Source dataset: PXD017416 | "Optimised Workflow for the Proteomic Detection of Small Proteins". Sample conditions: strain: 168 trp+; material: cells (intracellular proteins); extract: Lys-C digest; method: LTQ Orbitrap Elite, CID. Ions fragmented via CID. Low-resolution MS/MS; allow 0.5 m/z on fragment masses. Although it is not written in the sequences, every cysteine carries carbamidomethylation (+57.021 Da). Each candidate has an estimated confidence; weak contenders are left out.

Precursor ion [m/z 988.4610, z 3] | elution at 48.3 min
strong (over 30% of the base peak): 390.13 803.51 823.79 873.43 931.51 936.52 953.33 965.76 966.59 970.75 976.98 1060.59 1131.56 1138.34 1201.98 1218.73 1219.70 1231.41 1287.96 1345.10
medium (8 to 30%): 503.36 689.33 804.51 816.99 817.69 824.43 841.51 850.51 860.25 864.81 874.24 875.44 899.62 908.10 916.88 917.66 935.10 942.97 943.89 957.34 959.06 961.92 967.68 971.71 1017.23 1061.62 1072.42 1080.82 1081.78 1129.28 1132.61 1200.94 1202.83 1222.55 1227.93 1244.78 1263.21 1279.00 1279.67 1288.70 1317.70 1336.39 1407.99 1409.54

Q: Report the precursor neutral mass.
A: In daltons, 2962.361, from (m/z − 1.00728) × 3.

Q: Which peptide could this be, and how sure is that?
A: QEFSHQLINFSEGEVSAEQNWLNEK, probability 99%

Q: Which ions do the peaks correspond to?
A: 390.13 -> y3; 503.36 -> y4; 689.33 -> y5; 803.51 -> y6; 804.51 -> y6 isotope; 816.99 -> y14++; 823.79 -> b14++; 873.43 -> b15++; 908.10 -> b16-H2O++; 916.88 -> b16++; 931.51 -> y7; 1017.23 -> b18++; 1060.59 -> y8; 1061.62 -> y8 isotope; 1129.28 -> b20-H2O++; 1131.56 -> y9; 1132.61 -> y9 isotope; 1138.34 -> b20++; 1218.73 -> y10; 1219.70 -> y10 isotope; 1231.41 -> b21++; 1244.78 -> b10; 1287.96 -> b22++; 1317.70 -> y11; 1345.10 -> b23++; 1409.54 -> b24++ or y24-H2O++

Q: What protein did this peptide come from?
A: Manganese catalase (ydbD, P80878), residues 212 to 236.

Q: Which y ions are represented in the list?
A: y3, y4, y5, y6, y7, y8, y9, y10, y11 and y14.